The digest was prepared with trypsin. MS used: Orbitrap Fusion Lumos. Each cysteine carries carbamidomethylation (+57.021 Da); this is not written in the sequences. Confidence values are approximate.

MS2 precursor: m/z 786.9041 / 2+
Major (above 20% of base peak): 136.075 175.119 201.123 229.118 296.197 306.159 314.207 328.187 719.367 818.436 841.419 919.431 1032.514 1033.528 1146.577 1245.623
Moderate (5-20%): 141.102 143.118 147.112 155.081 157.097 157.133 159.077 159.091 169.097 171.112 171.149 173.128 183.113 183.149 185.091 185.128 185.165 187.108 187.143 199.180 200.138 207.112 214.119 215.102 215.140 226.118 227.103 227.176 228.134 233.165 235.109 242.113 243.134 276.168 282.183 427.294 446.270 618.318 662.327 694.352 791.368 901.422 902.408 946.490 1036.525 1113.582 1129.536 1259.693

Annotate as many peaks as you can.
y1+ (175.12), y2+ (306.16), y5+ (662.33), y6+ (791.37), y7+ (919.43), y8+ (1032.51), y10+ (1245.62), b2+ (229.12), b3+ (328.19), y7-H2O+ (901.42), y7-NH3+ (902.41), y9-NH3+ (1129.54), a2+ (201.12)

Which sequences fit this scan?
  LDVVNLQEQLDMR [0.99]